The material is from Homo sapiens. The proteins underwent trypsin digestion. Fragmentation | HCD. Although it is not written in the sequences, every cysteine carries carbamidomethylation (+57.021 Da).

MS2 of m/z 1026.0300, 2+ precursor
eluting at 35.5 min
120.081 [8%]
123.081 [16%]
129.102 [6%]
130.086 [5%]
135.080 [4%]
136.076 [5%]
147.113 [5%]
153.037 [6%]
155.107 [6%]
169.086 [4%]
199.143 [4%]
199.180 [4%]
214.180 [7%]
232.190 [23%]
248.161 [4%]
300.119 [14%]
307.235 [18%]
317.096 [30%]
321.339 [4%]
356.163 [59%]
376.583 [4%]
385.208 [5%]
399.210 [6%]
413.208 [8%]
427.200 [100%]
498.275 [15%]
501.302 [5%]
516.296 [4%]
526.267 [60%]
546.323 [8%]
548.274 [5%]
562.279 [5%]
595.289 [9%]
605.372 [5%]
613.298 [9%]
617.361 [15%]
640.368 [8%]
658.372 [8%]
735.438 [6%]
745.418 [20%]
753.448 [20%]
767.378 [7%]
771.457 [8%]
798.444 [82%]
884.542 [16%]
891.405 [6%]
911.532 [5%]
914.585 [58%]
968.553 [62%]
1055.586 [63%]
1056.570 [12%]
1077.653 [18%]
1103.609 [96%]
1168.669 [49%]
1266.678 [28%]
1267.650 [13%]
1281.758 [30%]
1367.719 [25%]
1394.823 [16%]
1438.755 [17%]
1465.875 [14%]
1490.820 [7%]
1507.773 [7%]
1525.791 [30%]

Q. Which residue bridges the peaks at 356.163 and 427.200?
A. gap=71.037; residue=alanine (A); residue mass=71.037

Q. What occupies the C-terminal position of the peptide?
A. Residue: lysine (K).

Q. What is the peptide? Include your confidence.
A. (-17.03)-QMLAVSATYPEFLANALTK - high, 99%

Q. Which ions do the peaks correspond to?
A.
427.200 → b4
1103.609 → y10
526.267 → b5
356.163 → b3
1525.791 → y14
1266.678 → y11
1367.719 → y12
1438.755 → y13
498.275 → a5
617.361 → y6
595.289 → b6-18
613.298 → b6
120.081 → immonium F
546.323 → y5
1507.773 → y14-18
767.378 → b8-18
129.102 → y1-18
147.113 → y1
136.076 → immonium Y
130.086 → y1-17
248.161 → y2

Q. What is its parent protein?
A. Probable ATP-dependent RNA helicase DDX20 (DDX20, Q9UHI6), residues 238 to 256.

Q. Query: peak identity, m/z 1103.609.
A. The m/z 1103.609 peak is y10, meaning the last 10 residues (PEFLANALTK), charge 1+.